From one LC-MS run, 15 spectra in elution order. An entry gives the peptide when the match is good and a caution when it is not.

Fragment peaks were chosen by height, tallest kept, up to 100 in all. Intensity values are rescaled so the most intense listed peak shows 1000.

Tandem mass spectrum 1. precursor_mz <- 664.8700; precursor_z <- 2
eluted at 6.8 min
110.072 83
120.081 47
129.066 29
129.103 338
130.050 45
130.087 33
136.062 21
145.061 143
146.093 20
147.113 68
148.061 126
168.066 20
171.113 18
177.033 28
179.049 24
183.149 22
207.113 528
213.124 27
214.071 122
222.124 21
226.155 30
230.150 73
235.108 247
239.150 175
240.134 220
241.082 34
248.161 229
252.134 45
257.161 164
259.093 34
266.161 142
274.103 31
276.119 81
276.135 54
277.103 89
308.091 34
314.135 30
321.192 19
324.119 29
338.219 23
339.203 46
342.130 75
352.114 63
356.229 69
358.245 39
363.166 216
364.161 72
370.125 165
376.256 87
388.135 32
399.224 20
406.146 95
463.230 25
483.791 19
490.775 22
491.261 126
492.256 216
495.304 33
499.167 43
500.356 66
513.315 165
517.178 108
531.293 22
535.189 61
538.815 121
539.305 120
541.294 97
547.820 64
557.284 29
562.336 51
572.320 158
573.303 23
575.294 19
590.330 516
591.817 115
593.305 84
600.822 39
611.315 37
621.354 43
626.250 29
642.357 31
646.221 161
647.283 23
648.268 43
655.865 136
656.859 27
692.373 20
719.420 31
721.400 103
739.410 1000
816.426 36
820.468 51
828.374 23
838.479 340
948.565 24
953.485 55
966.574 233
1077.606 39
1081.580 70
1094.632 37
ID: SFQKVPEHKTK, 90%
Assigned peaks:
739.410 y6
207.113 a2
590.330 b5
838.479 y7
129.103 y1-H2O
235.108 b2
966.574 y8
248.161 y2
492.256 int(PEHK)
363.166 b3
513.315 y4
257.161 int(QK)
572.320 b5-H2O
266.161 int(HK)
655.865 precursor-H2O^2
491.261 b4
538.815 y9-H2O^2
539.305 y9-NH3^2
591.817 b10^2
721.400 y6-H2O
541.294 b9^2
376.256 y3
593.305 int(PEHKT)
110.072 H immonium
230.150 y2-H2O
364.161 int(PEH)
1081.580 b9
356.229 int(QKV)
147.113 y1
547.820 y9^2
953.485 b8
276.135 int(FQ)
820.468 y7-H2O
562.336 a5
120.081 F immonium
621.354 y10^2
1077.606 y9-NH3
358.245 y3-H2O
1094.632 y9
816.426 b7
130.087 y1-NH3
495.304 y4-H2O
642.357 y5
463.230 int(VPEH)
948.565 y8-H2O
573.303 b5-NH3
483.791 y8^2

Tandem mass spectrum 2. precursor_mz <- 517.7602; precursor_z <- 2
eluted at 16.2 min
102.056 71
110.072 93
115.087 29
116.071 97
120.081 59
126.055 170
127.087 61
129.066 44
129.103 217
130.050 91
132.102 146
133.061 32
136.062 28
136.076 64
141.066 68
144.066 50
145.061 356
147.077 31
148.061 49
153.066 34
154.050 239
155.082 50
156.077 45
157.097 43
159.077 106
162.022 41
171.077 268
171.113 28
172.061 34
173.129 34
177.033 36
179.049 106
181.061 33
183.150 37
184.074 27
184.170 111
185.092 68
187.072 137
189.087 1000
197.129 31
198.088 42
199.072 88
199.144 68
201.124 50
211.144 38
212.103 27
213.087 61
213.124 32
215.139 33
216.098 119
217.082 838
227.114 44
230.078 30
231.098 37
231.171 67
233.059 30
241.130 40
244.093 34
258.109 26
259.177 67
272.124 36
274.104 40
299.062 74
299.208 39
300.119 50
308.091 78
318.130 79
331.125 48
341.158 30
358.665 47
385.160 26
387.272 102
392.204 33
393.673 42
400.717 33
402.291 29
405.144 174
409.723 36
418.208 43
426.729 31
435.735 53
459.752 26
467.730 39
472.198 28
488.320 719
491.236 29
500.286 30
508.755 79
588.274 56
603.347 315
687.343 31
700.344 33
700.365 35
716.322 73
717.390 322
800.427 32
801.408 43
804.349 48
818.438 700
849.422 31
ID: SETNDTRVL, 90%
Assigned peaks:
189.087 a2
217.082 b2
488.320 y4
818.438 y7
717.390 y6
603.347 y5
132.102 y1
216.098 int(TN)
387.272 y3
199.072 b2-H2O
508.755 precursor-H2O^2
318.130 b3
102.056 E immonium
231.171 y2
213.087 int(ET-H2O)
300.119 b3-H2O
331.125 int(TND)
804.349 b7
801.408 y7-NH3
198.088 int(TN-H2O)
393.673 b7-H2O^2
231.098 int(ET)
409.723 y7^2
700.365 y6-NH3
400.717 y7-H2O^2
800.427 y7-H2O
230.078 int(ND)

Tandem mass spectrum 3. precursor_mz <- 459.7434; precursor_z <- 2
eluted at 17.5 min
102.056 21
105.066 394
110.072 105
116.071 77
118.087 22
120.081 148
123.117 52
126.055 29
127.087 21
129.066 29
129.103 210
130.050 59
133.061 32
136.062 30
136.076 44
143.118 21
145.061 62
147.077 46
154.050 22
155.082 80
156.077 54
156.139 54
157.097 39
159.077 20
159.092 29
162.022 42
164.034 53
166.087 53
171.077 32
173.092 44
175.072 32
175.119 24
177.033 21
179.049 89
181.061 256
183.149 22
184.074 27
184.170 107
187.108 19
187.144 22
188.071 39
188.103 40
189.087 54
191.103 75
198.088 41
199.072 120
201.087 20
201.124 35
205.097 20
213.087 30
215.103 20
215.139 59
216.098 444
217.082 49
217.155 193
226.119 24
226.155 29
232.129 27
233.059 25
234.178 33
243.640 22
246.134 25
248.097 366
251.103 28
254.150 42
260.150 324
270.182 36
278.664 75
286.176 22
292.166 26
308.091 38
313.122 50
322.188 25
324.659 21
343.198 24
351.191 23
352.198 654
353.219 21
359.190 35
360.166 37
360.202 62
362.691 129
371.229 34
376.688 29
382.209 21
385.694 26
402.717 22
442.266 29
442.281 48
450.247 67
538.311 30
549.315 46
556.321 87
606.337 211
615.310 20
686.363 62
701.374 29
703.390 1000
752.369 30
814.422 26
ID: SQPGVQRF, 98%
Assigned peaks:
703.390 y6
352.198 y6^2
216.098 b2
606.337 y5
120.081 F immonium
199.072 b2-NH3
450.247 y3
686.363 y6-NH3
166.087 y1
549.315 y4
254.150 int(PGV)
198.088 b2-H2O
188.103 a2
538.311 int(PGVQR)
814.422 y7-NH3
322.188 y2
382.209 int(QPGV)

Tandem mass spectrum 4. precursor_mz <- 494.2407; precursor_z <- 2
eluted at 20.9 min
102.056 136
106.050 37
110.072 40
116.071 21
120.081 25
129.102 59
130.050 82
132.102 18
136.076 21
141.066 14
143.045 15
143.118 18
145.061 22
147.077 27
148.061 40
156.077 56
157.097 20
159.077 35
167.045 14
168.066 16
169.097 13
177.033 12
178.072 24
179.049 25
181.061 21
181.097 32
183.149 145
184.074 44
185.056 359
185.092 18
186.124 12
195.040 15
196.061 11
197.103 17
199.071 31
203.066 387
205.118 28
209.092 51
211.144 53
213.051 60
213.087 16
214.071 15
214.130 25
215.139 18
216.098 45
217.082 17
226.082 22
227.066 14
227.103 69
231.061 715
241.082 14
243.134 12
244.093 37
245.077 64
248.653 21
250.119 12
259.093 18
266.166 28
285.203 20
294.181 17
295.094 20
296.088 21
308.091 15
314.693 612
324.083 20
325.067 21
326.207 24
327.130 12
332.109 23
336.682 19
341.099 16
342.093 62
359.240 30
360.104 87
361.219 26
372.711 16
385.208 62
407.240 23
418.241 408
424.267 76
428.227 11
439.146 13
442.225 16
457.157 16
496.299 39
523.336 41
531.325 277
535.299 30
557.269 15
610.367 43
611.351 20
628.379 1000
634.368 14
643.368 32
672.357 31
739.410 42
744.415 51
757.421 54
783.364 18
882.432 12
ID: no reliable match

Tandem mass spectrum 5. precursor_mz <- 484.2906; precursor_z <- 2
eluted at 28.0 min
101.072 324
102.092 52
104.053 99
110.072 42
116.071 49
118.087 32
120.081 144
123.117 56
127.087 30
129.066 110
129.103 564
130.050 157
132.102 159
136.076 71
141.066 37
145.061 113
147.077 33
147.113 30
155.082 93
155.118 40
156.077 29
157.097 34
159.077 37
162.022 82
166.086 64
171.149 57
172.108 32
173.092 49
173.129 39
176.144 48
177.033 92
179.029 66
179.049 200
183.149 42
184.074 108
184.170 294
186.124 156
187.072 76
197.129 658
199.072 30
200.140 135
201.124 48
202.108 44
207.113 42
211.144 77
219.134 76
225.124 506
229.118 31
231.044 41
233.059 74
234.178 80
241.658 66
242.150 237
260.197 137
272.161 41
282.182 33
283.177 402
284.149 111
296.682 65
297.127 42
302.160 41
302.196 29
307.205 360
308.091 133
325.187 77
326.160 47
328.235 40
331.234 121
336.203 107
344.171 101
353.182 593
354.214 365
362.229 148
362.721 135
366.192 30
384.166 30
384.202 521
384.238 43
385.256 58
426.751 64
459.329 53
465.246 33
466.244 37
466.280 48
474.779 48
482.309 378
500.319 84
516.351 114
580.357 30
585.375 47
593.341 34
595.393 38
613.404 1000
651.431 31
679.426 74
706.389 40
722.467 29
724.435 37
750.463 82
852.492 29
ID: unknown

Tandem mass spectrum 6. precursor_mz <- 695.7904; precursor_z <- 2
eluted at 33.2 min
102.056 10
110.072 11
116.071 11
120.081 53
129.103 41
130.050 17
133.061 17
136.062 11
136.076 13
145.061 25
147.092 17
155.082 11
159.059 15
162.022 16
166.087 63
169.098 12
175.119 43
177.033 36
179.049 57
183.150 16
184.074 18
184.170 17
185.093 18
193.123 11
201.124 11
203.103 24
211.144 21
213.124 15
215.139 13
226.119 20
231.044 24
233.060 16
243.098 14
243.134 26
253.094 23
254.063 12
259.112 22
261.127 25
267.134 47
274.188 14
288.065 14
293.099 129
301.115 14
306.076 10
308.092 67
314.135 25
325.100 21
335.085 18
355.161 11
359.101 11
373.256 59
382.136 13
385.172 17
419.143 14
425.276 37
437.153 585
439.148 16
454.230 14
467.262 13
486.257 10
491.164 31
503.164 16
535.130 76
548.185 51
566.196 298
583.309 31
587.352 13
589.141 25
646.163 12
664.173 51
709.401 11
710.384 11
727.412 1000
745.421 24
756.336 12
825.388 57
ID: unidentified

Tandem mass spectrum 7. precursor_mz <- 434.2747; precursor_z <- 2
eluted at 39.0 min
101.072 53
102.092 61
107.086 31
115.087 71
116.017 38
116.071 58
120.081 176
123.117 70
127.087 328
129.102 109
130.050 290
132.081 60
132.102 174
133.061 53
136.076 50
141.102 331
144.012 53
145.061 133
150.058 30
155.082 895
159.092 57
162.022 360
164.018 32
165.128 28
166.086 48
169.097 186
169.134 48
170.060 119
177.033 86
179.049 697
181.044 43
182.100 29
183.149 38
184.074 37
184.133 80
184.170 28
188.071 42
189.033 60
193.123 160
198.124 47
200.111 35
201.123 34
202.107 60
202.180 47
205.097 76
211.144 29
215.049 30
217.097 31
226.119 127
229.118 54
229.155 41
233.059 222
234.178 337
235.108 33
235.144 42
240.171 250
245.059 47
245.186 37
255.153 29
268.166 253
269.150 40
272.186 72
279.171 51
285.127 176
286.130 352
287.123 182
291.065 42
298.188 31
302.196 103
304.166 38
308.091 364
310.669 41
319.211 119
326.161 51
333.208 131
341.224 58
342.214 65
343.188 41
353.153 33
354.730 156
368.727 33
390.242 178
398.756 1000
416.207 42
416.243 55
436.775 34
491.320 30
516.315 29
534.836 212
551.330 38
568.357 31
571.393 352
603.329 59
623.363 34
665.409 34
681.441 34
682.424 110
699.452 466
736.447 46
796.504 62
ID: APQGRLLI, 75%; alternatively other, 25%
Assigned peaks:
398.756 y7^2
699.452 y6
571.393 y5
141.102 a2
169.097 b2
390.242 y7-NH3^2
132.102 y1
682.424 y6-NH3
796.504 y7
101.072 Q immonium
736.447 b7
245.186 y2
623.363 b6
665.409 int(PQGRLL)
368.727 b7^2

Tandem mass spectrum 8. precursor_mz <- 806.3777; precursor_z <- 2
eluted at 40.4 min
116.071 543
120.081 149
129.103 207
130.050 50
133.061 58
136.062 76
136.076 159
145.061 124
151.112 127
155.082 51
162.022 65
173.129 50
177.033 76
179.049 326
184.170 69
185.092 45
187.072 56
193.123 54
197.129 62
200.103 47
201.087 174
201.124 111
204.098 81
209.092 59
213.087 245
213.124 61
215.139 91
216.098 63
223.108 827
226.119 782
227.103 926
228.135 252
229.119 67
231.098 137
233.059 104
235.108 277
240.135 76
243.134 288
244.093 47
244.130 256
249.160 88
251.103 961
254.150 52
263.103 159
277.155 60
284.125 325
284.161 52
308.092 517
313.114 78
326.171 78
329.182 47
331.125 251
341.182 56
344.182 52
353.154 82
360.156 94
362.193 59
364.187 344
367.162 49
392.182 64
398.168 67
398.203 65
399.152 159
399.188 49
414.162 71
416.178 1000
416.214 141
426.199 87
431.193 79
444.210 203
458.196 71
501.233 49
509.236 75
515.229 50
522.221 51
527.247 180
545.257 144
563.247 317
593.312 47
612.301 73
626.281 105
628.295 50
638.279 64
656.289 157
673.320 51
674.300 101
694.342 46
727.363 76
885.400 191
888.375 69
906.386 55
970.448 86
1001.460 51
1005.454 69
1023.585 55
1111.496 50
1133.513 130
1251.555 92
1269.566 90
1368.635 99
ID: SYIYDKDPEGTVQP, 95%
Assigned peaks:
251.103 b2
227.103 y2-NH3
223.108 a2
226.119 y2-H2O
116.071 y1
364.187 b3
284.125 int(PEG)
244.130 y2
885.400 b7
527.247 b4
136.076 Y immonium
399.152 int(DPEG)
626.281 b11-H2O^2
1368.635 b12
1251.555 b11-H2O
1269.566 b11
326.171 y3-NH3
727.363 y7
509.236 b4-H2O
612.301 y6-H2O
392.182 int(IYD)
341.182 int(KDP)
522.221 int(YDKD)
1111.496 b9
329.182 int(TVQ)

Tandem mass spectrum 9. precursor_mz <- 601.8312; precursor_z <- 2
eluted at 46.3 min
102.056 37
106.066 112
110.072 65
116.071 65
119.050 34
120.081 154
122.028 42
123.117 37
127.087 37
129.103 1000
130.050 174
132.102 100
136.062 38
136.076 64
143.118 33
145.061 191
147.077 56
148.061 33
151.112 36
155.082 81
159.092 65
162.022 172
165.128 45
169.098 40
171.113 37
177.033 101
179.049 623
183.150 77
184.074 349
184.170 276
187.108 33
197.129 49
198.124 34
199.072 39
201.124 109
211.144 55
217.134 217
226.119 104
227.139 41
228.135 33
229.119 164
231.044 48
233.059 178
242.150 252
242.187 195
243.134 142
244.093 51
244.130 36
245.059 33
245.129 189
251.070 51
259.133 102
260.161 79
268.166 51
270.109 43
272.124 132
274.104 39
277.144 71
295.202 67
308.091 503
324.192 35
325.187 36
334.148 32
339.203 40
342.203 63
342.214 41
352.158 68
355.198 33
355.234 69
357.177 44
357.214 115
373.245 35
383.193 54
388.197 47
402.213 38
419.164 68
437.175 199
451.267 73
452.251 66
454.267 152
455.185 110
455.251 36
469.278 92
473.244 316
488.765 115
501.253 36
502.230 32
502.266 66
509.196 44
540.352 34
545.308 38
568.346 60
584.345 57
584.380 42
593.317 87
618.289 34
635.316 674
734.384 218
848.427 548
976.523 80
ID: [Acetyl]-ALKNVPFRSE, 98%
Assigned peaks:
635.316 y5
848.427 y7
734.384 y6
130.050 y1-H2O
120.081 F immonium
488.765 y8^2
469.278 b4
593.317 precursor-NH3^2
976.523 y8
451.267 b4-H2O
355.234 b3
452.251 b4-NH3
568.346 b5
342.214 int(KNV)
227.139 b2
545.308 y9^2
102.056 E immonium
540.352 a5
618.289 y5-NH3
148.061 y1

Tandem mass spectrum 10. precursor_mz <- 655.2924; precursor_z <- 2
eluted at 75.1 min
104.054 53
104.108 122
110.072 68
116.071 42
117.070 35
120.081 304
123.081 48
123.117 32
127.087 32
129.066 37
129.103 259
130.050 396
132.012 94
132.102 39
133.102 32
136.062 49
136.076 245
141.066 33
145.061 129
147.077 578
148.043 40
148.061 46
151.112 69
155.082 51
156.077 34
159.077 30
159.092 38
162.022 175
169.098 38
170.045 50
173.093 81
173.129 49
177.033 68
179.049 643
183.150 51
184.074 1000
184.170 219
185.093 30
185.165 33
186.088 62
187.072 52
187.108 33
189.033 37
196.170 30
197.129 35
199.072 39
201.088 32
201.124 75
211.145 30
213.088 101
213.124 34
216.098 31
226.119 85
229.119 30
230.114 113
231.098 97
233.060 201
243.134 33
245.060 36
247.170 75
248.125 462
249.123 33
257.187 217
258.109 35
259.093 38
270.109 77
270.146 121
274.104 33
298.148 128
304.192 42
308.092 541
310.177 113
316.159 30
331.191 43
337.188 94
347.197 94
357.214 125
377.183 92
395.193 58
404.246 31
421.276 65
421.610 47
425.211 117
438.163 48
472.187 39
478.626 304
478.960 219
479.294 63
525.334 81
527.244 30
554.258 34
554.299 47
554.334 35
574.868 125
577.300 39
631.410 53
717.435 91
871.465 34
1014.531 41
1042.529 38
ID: no peptide assigned

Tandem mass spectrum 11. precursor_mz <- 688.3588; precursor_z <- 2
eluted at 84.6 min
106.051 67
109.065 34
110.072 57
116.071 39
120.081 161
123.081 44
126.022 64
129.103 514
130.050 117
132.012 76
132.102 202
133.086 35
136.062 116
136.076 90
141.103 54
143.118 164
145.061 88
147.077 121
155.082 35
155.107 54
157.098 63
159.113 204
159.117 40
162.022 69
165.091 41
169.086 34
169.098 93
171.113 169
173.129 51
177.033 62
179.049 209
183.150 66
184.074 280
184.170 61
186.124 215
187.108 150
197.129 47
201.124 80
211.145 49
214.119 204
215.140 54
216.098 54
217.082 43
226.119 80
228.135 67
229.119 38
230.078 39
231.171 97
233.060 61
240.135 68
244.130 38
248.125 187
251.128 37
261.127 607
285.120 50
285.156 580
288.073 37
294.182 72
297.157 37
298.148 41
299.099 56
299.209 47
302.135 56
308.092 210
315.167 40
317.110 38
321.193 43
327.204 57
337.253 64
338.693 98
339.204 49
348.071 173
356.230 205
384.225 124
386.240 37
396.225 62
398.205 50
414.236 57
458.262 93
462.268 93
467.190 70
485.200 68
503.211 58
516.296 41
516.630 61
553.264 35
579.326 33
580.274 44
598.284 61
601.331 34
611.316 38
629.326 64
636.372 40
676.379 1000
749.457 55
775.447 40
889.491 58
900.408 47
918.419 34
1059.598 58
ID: SVDNSISQSIGGVI, 90%
Assigned peaks:
159.113 a2
132.102 y1
187.108 b2
231.171 y2
169.098 b2-H2O
485.200 b5-H2O
598.284 b6-H2O
503.211 b5
327.204 y4-H2O
302.135 b3
900.408 b9-H2O
918.419 b9

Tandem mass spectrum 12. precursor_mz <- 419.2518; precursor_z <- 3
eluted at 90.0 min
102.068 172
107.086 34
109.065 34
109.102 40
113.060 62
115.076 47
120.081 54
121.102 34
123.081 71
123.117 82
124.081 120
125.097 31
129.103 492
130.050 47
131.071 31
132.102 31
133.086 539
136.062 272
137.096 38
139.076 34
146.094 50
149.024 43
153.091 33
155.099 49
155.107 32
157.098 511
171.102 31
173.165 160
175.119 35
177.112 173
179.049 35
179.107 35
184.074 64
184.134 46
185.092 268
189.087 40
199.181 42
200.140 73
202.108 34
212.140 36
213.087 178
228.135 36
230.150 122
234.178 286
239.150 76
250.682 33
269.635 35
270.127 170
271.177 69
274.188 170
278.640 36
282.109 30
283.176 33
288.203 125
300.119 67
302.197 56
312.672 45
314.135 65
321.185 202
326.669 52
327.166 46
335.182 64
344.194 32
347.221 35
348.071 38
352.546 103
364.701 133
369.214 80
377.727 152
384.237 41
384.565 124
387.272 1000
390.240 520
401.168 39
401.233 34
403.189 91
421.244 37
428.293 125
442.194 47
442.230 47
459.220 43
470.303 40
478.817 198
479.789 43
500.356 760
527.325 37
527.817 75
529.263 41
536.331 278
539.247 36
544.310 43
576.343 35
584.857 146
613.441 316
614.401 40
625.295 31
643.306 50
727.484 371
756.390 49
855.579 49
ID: SPDTKNLLVRL, 90%
Assigned peaks:
387.272 y3
500.356 y4
390.240 y10^3
157.098 a2
727.484 y6
613.441 y5
536.331 y9^2
185.092 b2
478.817 y8^2
213.087 int(PD)
584.857 y10^2
288.203 y2
428.293 y7^2
230.150 int(TK)
527.817 y9-NH3^2
200.140 int(NL-CO)
271.177 y2-NH3
300.119 b3
314.135 int(PDT)
643.306 b6
756.390 b7
855.579 y7
442.230 int(PDTK)
459.220 int(DTKN)
529.263 b5
470.303 y8-NH3^2
401.168 b4
527.325 y9-H2O^2
212.140 int(TK-H2O)
228.135 int(NL)
576.343 y10-NH3^2
250.682 y4^2
344.194 int(TKN)
625.295 b6-H2O
132.102 y1
282.109 b3-H2O

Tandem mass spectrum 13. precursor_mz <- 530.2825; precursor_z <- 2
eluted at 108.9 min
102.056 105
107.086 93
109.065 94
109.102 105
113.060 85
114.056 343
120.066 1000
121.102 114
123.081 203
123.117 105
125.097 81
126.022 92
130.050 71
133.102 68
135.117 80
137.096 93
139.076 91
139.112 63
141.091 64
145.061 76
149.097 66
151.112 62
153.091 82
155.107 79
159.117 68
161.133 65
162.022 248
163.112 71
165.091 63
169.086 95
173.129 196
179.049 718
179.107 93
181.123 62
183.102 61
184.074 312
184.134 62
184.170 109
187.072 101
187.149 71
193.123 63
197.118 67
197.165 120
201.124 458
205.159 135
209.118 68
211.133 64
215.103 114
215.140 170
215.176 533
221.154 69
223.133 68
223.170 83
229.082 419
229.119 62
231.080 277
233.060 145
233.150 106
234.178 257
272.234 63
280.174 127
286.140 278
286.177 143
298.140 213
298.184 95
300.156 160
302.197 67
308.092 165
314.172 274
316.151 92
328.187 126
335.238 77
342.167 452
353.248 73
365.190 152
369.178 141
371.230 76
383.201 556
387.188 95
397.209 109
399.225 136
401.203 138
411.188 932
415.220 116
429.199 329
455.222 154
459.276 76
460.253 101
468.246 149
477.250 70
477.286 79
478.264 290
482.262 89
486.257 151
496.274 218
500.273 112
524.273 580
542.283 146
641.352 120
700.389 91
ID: [Acetyl]-ADLSLVDALT, 99%
Assigned peaks:
120.066 y1
411.188 b4-H2O
524.273 b5-H2O
342.167 b3
229.082 b2
114.056 b1
429.199 b4
286.140 int(VDA)
314.172 a3
298.140 int(DLS-H2O)
215.140 y2-H2O
300.156 int(DAL)
542.283 b5
286.177 y3-H2O
401.203 y4-H2O
399.225 int(LVDA)
328.187 int(LVD)
641.352 b6
415.220 int(SLVD)
500.273 y5-H2O
233.150 y2
102.056 y1-H2O
316.151 int(DLS)
700.389 y7-H2O

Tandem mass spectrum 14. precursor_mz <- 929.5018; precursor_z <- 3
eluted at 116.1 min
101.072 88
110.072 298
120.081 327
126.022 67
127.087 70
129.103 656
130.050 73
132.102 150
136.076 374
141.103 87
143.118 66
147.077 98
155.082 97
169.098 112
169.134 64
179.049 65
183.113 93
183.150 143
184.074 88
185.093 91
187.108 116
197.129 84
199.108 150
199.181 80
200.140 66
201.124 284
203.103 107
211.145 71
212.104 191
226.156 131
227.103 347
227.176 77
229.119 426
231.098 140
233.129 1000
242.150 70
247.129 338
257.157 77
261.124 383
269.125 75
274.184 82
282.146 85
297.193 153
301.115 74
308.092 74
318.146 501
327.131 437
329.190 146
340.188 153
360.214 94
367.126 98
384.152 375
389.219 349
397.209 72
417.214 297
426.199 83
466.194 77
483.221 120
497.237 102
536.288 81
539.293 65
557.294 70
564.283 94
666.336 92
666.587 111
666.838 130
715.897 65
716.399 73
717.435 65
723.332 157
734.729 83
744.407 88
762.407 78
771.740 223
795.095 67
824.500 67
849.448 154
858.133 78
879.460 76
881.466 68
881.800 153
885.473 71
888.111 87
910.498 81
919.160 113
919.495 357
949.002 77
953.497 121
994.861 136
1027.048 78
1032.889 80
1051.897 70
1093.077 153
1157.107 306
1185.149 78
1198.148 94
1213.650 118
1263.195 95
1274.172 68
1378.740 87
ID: no peptide assigned

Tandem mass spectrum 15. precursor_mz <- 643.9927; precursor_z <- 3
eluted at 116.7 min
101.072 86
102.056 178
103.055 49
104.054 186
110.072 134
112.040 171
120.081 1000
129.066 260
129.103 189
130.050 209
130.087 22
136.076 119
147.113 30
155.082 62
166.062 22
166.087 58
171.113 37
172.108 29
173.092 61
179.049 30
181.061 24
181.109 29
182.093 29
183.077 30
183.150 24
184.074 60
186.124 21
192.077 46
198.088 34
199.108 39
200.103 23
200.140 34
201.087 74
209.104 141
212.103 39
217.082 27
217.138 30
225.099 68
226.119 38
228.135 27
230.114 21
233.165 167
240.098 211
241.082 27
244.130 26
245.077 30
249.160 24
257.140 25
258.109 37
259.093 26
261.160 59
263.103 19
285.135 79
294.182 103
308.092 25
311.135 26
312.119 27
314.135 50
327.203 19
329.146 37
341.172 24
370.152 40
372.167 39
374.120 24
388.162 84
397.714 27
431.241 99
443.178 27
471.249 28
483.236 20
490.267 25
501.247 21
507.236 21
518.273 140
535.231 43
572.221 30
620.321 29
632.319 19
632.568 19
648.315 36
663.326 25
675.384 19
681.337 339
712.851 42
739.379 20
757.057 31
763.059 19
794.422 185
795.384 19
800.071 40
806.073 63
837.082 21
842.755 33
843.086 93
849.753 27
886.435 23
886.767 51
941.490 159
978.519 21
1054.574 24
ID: unknown

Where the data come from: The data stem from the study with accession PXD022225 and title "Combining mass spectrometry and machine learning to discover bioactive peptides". Sampled organism(s): Mus musculus. Heat-stabilized tissue extracted with 0.5% acetic acid or 6 M urea, 10 kDa MWCO filtration, C8 StageTips, no reduction/alkylation; nano-LC C18 160 min gradient on Q Exactive/QE HF, top6 HCD DDA. The spectra come from peptides that were not subjected to protease digestion. The peptide ions were fragmented by HCD.